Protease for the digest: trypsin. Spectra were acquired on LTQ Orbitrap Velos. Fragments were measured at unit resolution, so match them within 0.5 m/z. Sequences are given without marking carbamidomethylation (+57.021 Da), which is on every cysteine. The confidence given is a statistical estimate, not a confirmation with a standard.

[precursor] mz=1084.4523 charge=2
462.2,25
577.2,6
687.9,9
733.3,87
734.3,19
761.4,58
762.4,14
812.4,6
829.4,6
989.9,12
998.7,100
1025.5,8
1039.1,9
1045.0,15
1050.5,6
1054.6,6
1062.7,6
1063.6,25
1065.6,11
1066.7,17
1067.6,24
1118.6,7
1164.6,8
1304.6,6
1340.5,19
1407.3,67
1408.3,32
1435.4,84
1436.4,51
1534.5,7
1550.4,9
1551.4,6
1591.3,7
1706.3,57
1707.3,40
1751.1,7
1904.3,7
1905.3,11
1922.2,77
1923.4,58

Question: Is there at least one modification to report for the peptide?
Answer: No, there is none to report.

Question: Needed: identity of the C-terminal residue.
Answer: Arginine (R).

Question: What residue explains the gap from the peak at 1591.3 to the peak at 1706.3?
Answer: The difference is 115.0, which corresponds to aspartate (D), residue mass 115.0.

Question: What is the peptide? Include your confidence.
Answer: GDRCEDMSVNQDLADTDAR
Reliability: 99%

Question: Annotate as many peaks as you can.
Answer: 998.7 is y17^2, 733.3 is b6, 1435.4 is y13, 1407.3 is b12, 761.4 is y7, 1706.3 is b15, 1436.4 is y13 13C, 1707.3 is b15 13C, 1408.3 is b12 13C, 462.2 is y4, 734.3 is b6 13C, 762.4 is y7 13C, 1550.4 is y14, 1904.3 is b17-H2O, 1591.3 is b14, 577.2 is y5, 1551.4 is y14 13C, 1304.6 is y12